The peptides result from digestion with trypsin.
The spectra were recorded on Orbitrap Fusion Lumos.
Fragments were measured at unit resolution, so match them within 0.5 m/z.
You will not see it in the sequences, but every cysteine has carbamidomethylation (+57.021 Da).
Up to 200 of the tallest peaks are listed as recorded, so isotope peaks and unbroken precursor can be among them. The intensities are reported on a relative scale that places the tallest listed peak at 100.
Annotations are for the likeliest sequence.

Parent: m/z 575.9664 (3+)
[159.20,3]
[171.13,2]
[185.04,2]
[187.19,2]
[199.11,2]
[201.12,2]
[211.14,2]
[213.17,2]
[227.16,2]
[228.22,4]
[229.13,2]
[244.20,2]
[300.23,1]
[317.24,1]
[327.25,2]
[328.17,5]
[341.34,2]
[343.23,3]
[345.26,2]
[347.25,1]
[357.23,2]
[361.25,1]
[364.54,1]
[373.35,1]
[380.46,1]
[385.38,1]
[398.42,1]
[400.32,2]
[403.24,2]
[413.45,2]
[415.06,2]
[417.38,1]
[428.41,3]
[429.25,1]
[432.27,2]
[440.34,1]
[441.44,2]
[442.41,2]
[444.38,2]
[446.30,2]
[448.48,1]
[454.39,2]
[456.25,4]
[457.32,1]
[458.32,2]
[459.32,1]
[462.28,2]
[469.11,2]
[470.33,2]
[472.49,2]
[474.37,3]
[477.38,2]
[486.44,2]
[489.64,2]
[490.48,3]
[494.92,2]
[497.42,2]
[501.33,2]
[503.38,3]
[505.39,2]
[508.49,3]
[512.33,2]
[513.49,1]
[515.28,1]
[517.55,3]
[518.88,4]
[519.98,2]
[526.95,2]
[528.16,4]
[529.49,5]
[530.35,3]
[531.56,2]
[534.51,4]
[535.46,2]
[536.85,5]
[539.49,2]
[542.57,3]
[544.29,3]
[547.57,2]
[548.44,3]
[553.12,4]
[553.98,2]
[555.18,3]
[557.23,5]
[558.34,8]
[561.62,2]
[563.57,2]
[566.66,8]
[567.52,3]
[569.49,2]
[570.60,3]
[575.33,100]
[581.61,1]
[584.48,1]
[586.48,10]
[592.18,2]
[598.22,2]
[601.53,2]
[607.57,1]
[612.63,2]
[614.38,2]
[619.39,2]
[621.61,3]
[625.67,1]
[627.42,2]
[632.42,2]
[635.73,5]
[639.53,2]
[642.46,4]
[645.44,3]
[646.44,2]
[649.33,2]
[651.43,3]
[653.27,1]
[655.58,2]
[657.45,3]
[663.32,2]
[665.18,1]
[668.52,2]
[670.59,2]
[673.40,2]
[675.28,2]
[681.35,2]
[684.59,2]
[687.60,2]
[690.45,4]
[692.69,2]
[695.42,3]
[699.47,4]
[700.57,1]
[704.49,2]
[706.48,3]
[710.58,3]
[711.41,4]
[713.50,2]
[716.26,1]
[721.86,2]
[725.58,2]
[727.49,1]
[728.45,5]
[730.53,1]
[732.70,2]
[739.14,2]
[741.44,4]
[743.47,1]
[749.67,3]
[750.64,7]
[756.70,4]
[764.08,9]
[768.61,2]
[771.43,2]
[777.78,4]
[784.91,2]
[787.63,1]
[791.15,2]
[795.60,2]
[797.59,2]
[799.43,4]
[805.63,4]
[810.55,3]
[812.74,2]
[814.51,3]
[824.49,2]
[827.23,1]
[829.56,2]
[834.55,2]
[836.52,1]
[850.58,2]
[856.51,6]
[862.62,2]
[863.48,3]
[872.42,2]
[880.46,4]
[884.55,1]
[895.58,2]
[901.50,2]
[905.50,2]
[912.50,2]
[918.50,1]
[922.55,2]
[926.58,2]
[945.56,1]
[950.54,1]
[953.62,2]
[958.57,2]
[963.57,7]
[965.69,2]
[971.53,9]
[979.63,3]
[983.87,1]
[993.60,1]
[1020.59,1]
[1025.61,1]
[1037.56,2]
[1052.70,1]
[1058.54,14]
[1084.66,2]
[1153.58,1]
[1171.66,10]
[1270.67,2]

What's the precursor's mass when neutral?
(m/z − 1.00728) × 3 = 1724.877 Da.

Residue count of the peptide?
It has 16 residues.

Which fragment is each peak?
mz,ion
657.45,y_5
728.45,y_6 +A
799.43,y_7 +A
856.51,y_8 +G
971.53,y_9 +D
486.44,y_9(2+)
1058.54,y_10 +S
1171.66,y_11 +L
586.48,y_11(2+)
1270.67,y_12 +V
635.73,y_12(2+)
228.22,b_2 +VQ
343.23,b_3 +D

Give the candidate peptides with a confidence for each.
1) VQDIVLSDGAAEHMLK	firm, 99%

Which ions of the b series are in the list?
b2 and b3.

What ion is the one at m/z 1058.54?
The peak at m/z 1058.54 is assigned to y_10, which represents the last 10 residues (SDGAAEHMLK), charge 1+.

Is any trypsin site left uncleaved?
None were missed.